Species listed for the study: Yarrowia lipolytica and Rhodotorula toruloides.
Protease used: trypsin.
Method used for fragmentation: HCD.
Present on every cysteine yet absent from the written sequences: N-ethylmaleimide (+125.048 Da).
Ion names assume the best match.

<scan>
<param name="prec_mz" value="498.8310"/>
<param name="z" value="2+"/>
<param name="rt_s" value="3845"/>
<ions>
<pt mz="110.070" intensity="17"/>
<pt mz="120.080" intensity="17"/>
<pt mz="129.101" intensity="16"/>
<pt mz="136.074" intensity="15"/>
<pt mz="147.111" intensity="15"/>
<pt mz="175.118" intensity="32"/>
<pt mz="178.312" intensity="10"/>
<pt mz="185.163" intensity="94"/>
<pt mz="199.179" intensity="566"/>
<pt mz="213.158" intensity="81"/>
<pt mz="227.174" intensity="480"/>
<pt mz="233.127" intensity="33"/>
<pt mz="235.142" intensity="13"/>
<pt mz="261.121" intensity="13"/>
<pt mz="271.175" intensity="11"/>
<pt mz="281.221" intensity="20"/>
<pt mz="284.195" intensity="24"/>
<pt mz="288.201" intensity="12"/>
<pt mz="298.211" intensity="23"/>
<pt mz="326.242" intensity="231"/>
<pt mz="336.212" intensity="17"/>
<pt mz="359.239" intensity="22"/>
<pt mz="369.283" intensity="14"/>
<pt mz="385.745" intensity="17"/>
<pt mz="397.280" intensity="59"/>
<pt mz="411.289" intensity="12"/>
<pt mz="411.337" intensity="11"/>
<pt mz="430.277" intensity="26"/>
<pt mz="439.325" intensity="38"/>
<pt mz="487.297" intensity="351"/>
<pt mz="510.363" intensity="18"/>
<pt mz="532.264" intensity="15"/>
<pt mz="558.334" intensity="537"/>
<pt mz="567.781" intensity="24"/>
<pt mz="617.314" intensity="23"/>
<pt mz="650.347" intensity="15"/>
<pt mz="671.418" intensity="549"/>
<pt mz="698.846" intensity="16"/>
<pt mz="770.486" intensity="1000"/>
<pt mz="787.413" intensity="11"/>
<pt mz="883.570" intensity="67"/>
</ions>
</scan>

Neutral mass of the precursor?
995.647 Da. Working: subtract the proton mass 1.00728 from the m/z, then multiply by 2.

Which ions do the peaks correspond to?
175.118 y1, 288.201 y2, 359.239 y3, 430.277 y4, 487.297 y5, 558.334 y6, 671.418 y7, 336.212 y7^2, 770.486 y8, 385.745 y8^2, 883.570 y9, 227.174 b2, 326.242 b3, 439.325 b4, 510.363 b5, 271.175 y2-NH3, 199.179 a2, 185.163 IV-CO internal, 213.158 IV internal, 284.195 VLA internal, 397.280 IVLA internal

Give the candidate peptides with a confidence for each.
{"IIVLAGAALR": 0.99}

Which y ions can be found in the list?
y1, y2, y3, y4, y5, y6, y7, y8 and y9.

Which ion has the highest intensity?
The annotation at m/z 770.486 is y8, which stands for the last 8 residues (VLAGAALR), charge 1+.

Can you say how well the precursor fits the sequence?
From the calculated m/z, 498.8319, an error of -1.7 ppm follows.

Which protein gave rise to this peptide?
RHTO0S07e02234g1_1 (RHTO0S_07e02234g, A0A061B4P6, Rhodotorula toruloides), residues 192 to 201; it is shared, with other genes numbering 4.